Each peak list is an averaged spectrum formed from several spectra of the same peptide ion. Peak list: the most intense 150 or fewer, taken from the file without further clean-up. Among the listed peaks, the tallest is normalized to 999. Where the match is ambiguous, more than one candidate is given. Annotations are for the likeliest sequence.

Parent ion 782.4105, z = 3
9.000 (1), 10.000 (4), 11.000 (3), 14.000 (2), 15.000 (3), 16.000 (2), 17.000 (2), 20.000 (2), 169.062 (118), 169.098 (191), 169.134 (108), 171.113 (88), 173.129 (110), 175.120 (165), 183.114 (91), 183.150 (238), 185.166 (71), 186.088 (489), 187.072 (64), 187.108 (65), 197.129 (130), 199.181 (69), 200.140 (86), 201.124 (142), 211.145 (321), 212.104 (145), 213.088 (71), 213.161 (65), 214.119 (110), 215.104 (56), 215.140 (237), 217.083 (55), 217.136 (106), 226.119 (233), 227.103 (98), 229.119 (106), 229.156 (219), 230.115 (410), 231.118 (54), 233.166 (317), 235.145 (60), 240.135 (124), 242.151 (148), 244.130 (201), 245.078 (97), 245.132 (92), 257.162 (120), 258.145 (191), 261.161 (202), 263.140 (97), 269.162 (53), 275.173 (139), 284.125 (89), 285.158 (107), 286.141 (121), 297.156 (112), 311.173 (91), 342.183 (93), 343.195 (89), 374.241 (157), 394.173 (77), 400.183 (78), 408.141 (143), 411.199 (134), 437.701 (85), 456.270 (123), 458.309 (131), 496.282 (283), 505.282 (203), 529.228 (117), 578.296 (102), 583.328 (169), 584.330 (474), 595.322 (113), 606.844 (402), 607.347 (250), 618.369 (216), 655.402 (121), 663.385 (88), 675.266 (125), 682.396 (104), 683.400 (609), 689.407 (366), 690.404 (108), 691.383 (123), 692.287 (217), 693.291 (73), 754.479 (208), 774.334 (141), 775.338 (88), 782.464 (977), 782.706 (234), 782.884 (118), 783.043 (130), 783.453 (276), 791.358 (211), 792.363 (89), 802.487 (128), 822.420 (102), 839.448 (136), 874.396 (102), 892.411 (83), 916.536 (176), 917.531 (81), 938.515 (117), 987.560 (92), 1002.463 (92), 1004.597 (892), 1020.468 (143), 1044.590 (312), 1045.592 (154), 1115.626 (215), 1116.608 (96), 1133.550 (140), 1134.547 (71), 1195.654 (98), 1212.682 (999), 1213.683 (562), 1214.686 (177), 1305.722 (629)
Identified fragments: 275.173 = y2 +QK | 374.241 = y3 +V | 505.282 = y4 +M | 618.369 = y5 +L | 689.407 = y6 +A | 802.487 = y7 +L | 916.536 = y8 +N | 987.560 = y9 +A | 1044.590 = y10 +G | 1115.626 = y11 +A | 1212.682 = y12 +P | 606.844 = y12(2+) | 663.385 = y13(2+) +L | 186.088 = b2 +AN | 285.158 = b3 +V | 400.183 = b4 +D | 529.228 = b5 +E | 692.287 = b6 +Y | 791.358 = b7 +V | 892.411 = b8 +T | 1020.468 = b9 +Q | 1133.550 = b10 +L | 258.145 = y2-17 | 1195.654 = y12-17 | 169.062 = b2-17 | 675.266 = b6-17 | 774.334 = b7-17 | 874.396 = b8-18 | 1002.463 = b9-18 | 257.162 = a3 | 226.119 = int. PAG | 297.156 = int. PAGA | 343.195 = int. TQL | 408.141 = int. DEY | 411.199 = int. PAGAN | 607.347 = y12(2+)+i | 690.404 = y6+i | 693.291 = b6+i | 775.338 = b7-17+i | 792.363 = b7+i | 917.531 = y8+i | 1045.592 = y10+i | 1134.547 = b10+i | 1213.683 = y12+i | 1214.686 = y12+2i
Possible peptides: {"ANVDEYVTQLPAGANLALMVQK": "very strong, 99%"}
PTMs: none; Calculated mass: 2344.2097 Da; Backbone bonds with an ion: 19 of 21; Residues whose order the peaks leave open: A1-N2, Q21-K22

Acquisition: Sample from Escherichia coli. Spectra were acquired by HCD fragmentation.